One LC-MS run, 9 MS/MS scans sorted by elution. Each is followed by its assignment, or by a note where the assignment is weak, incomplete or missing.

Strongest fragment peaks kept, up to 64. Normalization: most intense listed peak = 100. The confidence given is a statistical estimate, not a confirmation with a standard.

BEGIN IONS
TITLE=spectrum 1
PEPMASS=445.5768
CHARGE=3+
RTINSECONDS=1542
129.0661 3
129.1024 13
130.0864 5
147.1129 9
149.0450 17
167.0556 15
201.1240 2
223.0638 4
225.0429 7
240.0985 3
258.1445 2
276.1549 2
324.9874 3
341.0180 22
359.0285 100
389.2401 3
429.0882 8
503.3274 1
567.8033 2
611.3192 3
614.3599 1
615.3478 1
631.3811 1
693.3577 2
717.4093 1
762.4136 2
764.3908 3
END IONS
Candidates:
1. LSSSDKQVETLK - probable, 90%
Mods: none; Calculated monoisotopic mass: 1333.7089 Da; Share of listed intensity explained: 15%
Fragment ions:
129.1024 → y1-18
130.0864 → y1-17
147.1129 → y1
201.1240 → b2
567.8033 → y10(2+)
611.3192 → y11(2+)
717.4093 → y6

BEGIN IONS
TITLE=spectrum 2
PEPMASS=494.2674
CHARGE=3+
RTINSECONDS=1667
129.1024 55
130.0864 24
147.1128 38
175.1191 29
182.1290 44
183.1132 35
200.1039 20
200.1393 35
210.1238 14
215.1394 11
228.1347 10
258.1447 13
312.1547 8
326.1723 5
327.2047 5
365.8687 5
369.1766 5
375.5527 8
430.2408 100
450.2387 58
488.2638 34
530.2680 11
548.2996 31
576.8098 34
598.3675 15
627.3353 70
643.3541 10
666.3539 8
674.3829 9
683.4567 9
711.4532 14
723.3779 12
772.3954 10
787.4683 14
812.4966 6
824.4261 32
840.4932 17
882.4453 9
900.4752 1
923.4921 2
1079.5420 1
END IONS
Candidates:
1. QVTGPVPTRDPSAR - probable, 90%
Mods: none; Calculated monoisotopic mass: 1479.7794 Da; Share of listed intensity explained: 53%
Fragment ions:
175.1191 → y1
200.1393 → a2
210.1238 → b2-18
228.1347 → b2
258.1447 → internal VTG
312.1547 → b3-17
369.1766 → b4-17
430.2408 → y4
450.2387 → y8(2+)
488.2638 → p-18(3+)
548.2996 → y10(2+)
576.8098 → y11(2+)
627.3353 → y12(2+)
666.3539 → internal PVPTRD
882.4453 → y8-17

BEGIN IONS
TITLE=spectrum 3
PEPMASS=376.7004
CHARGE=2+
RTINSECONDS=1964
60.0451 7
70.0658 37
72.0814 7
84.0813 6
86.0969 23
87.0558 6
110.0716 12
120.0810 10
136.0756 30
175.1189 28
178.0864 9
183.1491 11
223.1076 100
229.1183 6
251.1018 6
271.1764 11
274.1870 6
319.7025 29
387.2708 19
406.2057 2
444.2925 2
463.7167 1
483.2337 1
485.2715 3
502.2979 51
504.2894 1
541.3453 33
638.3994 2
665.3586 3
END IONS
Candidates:
1. SYALNGK - likely, 75%
2. another sequence or form - unlikely, 25%
Fragment ions:
60.0451 → a1
84.0813 → Imm-K-17
86.0969 → Imm-L/I
87.0558 → Imm-N
136.0756 → Imm-Y
223.1076 → a2
251.1018 → b2
485.2715 → y5-17
502.2979 → y5
665.3586 → y6

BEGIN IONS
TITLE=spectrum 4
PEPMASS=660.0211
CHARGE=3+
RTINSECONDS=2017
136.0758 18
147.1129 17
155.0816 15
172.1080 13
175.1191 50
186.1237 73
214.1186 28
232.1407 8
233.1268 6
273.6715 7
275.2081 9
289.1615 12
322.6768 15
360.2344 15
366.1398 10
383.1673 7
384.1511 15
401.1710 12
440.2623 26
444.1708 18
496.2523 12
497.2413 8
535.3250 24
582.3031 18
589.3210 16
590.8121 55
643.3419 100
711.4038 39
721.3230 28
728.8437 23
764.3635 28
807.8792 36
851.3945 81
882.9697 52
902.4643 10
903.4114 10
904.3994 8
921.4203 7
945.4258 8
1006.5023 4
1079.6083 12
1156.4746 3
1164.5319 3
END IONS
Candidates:
1. NVDDILKPPGRESRPER - probable, 90%
Mods: none; Calculated monoisotopic mass: 1977.0392 Da; Share of listed intensity explained: 37%
Fragment ions:
175.1191 → y1
186.1237 → a2
214.1186 → b2
322.6768 → y5(2+)
444.1708 → b4
582.3031 → y10-17(2+)
590.8121 → y10(2+)
711.4038 → y12(2+)
882.9697 → y15(2+)
902.4643 → b16(2+)

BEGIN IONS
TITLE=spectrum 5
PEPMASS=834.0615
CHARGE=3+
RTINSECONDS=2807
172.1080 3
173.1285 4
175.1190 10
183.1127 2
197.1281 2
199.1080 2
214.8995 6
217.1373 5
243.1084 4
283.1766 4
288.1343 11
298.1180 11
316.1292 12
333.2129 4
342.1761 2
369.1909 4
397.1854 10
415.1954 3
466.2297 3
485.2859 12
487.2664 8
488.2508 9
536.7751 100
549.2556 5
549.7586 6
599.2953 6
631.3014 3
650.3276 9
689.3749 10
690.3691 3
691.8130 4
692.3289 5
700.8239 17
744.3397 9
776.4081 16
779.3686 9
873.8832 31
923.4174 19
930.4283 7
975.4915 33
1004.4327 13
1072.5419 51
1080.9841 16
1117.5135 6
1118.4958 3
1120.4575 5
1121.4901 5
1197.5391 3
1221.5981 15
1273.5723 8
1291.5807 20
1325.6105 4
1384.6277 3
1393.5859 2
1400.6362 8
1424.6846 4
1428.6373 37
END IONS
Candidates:
1. LMENMRNDISSHPPVEGSYAPR - probable, 90%
Mods: none; Calculated monoisotopic mass: 2499.1635 Da; Share of listed intensity explained: 52%
Fragment ions:
172.1080 → y3(2+)
175.1190 → y1
197.1281 → internal PV
217.1373 → a2
488.2508 → y9(2+)
536.7751 → y10(2+)
650.3276 → y6
779.3686 → y7
975.4915 → y9
1004.4327 → b8
1072.5419 → y10
1117.5135 → b9
1273.5723 → b11-18
1291.5807 → b11
1400.6362 → a12
1428.6373 → b12

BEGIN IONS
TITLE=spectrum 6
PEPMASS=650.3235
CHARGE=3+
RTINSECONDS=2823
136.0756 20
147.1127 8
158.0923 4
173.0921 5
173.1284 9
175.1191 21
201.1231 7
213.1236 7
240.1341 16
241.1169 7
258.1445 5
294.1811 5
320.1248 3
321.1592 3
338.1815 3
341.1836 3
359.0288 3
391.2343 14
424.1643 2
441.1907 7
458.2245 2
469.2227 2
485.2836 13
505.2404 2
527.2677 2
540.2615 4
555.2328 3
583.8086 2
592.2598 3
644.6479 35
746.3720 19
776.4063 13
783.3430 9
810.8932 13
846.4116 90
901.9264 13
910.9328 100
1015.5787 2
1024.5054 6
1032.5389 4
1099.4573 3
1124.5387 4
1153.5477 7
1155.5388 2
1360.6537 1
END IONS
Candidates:
1. KEAENPREVLDQVCYR - confident, 99%
Mods: none; Calculated monoisotopic mass: 1947.9473 Da; Share of listed intensity explained: 76%
Fragment ions:
136.0756 → Imm-Y
158.0923 → y1-17
175.1191 → y1
240.1341 → b2-18
241.1169 → b2-17
258.1445 → b2
321.1592 → y2-17
338.1815 → y2
424.1643 → y3-17
441.1907 → y3
458.2245 → b4
469.2227 → b8-17(2+)
527.2677 → b9(2+)
540.2615 → y4
583.8086 → b10(2+)
644.6479 → p-17(3+)
746.3720 → y12(2+)
783.3430 → y6
810.8932 → y13(2+)
846.4116 → y14(2+)
901.9264 → y15-18(2+)
910.9328 → y15(2+)
1124.5387 → y9

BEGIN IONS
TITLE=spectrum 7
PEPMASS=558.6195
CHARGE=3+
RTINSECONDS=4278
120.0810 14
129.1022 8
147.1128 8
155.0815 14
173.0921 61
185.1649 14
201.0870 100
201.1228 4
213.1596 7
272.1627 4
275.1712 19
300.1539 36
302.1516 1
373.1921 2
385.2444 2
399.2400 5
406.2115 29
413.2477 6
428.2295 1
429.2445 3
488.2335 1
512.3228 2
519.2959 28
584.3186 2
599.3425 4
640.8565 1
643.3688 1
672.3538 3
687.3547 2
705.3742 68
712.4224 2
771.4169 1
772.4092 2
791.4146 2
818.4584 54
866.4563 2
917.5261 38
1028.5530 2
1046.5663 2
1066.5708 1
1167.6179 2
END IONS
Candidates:
1. MDFLTTVKEYAVEK - probable, 90%
Mods: none; Calculated monoisotopic mass: 1672.8382 Da; Share of listed intensity explained: 7%
Fragment ions:
120.0810 → Imm-F
129.1022 → y1-18
147.1128 → y1
584.3186 → y10(2+)
640.8565 → y11(2+)
866.4563 → y7
1066.5708 → y9
1167.6179 → y10
Likely interfering peptide: AEVLWLMGAK/2 at m/z 559.31, with b2 201.0870, y3 275.1712, b3 300.1539, y4 406.2115, y5 519.2959, y6 705.3742, y7 818.4584, y8 917.5261, y9 1046.5663

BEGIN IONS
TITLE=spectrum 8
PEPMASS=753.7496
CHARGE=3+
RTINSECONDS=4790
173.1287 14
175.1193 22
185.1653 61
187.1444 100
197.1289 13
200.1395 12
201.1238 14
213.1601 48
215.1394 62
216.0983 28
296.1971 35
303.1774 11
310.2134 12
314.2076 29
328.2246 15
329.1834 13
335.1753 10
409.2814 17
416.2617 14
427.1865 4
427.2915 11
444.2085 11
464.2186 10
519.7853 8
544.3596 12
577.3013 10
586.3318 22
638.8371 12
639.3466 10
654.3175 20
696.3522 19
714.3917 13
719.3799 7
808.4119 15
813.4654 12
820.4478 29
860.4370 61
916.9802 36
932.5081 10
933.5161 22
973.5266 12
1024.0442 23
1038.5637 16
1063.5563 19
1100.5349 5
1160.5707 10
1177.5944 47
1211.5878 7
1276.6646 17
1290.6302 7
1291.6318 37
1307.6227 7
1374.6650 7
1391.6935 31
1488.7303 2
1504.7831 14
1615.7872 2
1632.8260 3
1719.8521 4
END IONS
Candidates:
1. VLTLLSQIDVNNEFEKLQR - confident, 99%
Mods: none; Calculated monoisotopic mass: 2258.2270 Da; Share of listed intensity explained: 58%
Fragment ions:
173.1287 → internal LS-28
175.1193 → y1
185.1653 → a2
201.1238 → internal LS
213.1601 → b2
216.0983 → internal SQ
296.1971 → b3-18
303.1774 → y2
310.2134 → internal LTL-18
314.2076 → b3
328.2246 → internal LTL
409.2814 → b4-18
416.2617 → y3
427.2915 → b4
544.3596 → y4
638.8371 → y10(2+)
696.3522 → y11(2+)
808.4119 → y13-17(2+)
860.4370 → y14(2+)
916.9802 → y15(2+)
973.5266 → y16(2+)
1024.0442 → y17(2+)
1063.5563 → y8
1160.5707 → y9-17
1177.5944 → y9
1276.6646 → y10
1374.6650 → y11-17
1391.6935 → y11
1504.7831 → y12
1632.8260 → y13
Likely interfering peptide: TLNDELEIIEGMK/2 at m/z 752.88, with b2 215.1394, b3 329.1834, y3 335.1753, b4 444.2085, y4 464.2186, y5 577.3013, y8 932.5081, y11 1290.6302

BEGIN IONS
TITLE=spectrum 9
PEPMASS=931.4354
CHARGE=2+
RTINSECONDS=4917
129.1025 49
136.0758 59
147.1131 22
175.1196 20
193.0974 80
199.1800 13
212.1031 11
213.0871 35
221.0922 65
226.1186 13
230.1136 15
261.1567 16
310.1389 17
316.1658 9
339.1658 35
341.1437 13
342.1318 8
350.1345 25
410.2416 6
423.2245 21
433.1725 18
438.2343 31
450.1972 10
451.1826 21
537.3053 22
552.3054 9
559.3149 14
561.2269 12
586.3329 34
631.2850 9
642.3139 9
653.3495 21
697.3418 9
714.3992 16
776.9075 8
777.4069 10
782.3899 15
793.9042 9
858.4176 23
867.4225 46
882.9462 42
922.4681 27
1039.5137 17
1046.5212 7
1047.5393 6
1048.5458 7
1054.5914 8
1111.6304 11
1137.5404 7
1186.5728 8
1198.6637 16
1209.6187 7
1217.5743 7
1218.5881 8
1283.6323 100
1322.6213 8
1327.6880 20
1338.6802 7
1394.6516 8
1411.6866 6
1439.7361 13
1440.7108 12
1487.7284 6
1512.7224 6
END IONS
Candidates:
1. GYETQPFAWETYLEK - confident, 99%
Mods: none; Calculated monoisotopic mass: 1860.8570 Da; Share of listed intensity explained: 50%
Fragment ions:
129.1025 → y1-18
136.0758 → Imm-Y
147.1131 → y1
193.0974 → a2
212.1031 → internal TQ-18
221.0922 → b2
226.1186 → internal QP
230.1136 → internal TQ
316.1658 → internal PFA
350.1345 → b3
433.1725 → b4-18
451.1826 → b4
552.3054 → y4
561.2269 → b5-18
631.2850 → internal PFAWE
642.3139 → y10(2+)
653.3495 → y5
697.3418 → y11-18(2+)
782.3899 → y6
1039.5137 → y8
1186.5728 → y9
1283.6323 → y10
1394.6516 → y11-17
1411.6866 → y11
1512.7224 → y12

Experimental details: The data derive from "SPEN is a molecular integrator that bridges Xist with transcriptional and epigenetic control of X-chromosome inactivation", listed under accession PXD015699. The sample analysed here came from Mus musculus. Conditions of this sample: material: nuclear extract; extract: GFP-trap immunoprecipitate. The proteins underwent trypsin digestion. Peptides were fragmented with HCD and the spectra were recorded on Q Exactive HF-X.